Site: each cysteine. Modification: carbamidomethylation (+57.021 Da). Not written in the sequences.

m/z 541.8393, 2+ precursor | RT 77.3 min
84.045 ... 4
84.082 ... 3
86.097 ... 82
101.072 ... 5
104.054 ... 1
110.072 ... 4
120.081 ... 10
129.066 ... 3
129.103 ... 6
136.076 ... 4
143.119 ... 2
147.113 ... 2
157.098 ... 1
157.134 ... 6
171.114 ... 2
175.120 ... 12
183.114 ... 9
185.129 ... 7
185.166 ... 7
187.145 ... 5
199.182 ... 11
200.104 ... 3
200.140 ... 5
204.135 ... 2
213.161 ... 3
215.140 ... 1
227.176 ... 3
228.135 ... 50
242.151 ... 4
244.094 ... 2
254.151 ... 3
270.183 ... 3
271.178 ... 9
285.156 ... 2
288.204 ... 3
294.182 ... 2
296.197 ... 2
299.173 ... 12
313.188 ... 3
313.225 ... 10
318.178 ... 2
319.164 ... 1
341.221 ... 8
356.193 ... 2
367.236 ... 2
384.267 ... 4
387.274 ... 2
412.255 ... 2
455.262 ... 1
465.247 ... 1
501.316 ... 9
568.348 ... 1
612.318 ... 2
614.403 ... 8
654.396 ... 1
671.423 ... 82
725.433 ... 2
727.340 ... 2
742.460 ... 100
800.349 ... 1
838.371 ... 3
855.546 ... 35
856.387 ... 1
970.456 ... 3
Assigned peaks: 175.120: y1 +R | 288.204: y2 +L | 387.274: y3 +V | 501.316: y4 +N | 614.403: y5 +L | 671.423: y6 +G | 742.460: y7 +A | 855.546: y8 +I | 129.066: b2 +AG | 228.135: b3 +V | 341.221: b4 +I | 412.255: b5 +A | 271.178: y2-NH3 | 654.396: y6-NH3 | 725.433: y7-NH3 | 101.072: a2 | 200.140: a3 | 313.225: a4 | 129.103: int GV-CO | 143.119: int GL-CO | 157.098: int GV | 157.134: int IA-CO | 171.114: int GL | 185.129: int IA | 185.166: int VI-CO | 213.161: int VI | 242.151: int IAG | 270.183: int GVI | 285.156: int GLN | 356.193: int AGLN | 86.097: L/I immonium
Likeliest peptide: AGVIAGLNVLR - near certain, 99%
Elemental formula: C48H87N15O13; Calculated monoisotopic mass: 1081.6608 Da; Error: +3.0 ppm; Share of listed intensity explained: 80%; Bond coverage: 9 of 10; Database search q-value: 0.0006; Precursor neutral mass: 1081.664 Da

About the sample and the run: Sample species: Homo sapiens. Experimental condition: strain: HEK293T; material: cells; genotype: overexpression of Flag-tagged human RIPK1; treatment: anti-Flag pull-down of Flag-RIPK1; extract: anti-Flag immunoprecipitate, in-gel tryptic digest. The peptides come from proteins digested with trypsin. Which instrument and fragmentation? Orbitrap Fusion and HCD.